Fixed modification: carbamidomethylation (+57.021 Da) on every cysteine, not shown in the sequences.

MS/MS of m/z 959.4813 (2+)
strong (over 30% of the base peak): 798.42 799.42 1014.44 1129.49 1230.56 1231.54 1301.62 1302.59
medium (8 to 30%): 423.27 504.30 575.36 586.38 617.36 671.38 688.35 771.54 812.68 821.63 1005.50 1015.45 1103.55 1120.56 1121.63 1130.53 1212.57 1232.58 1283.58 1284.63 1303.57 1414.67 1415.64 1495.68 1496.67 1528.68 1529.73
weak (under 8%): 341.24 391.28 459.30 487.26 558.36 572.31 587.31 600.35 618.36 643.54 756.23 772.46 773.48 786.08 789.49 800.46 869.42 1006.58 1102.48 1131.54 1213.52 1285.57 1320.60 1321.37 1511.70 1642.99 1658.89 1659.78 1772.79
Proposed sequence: IYINLATDTDPDYYLK (confidence 99%)
Modifications: none | Calculated mass: 1916.9408 Da | Explained intensity: 83% | Backbone bonds with an ion: 12 of 15 | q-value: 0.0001 | Precursor neutral mass: 1916.948 Da | Residues whose order the peaks leave open: I1-Y2, P11-D12, L15-K16
Labelled peaks:
mz,ion
1301.62,y11
1230.56,y10
798.42,y6
1302.59,y11 13C
1231.54,y10 13C
1129.49,y9
799.42,y6 13C
1014.44,y8
1130.53,y9 13C
1120.56,b10
1015.45,y8 13C
688.35,b6
504.30,b4
821.63,y14 2+
1283.58,y11-H2O
1414.67,y12
617.36,b5
1121.63,b10 13C
1528.68,y13
423.27,y3
586.38,y4
771.54,b7-H2O
671.38,b6-NH3
1284.63,y11-H2O 13C
1212.57,y10-H2O
1005.50,b9
1529.73,y13 13C
1415.64,y12 13C
1103.55,b10-NH3
1495.68,b13
600.35,b5-NH3
789.49,b7
1102.48,b10-H2O
1658.89,b14
1659.78,b14 13C
618.36,b5 13C
587.31,y4 13C
1511.70,y13-NH3
487.26,b4-NH3
1006.58,b9 13C

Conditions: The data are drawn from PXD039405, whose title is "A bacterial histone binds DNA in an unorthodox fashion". Conditions of this sample: organism: Bdellovibrio bacteriovorus; material: cells; extract: sucrose gradient top fraction (soluble cytosolic proteins); method: LTQ Orbitrap Velos, CID, 120 min stepped gradient. Peptides were generated by digestion with trypsin. Peptides were fragmented with CID. The fragment scans are low resolution (about ±0.5 m/z).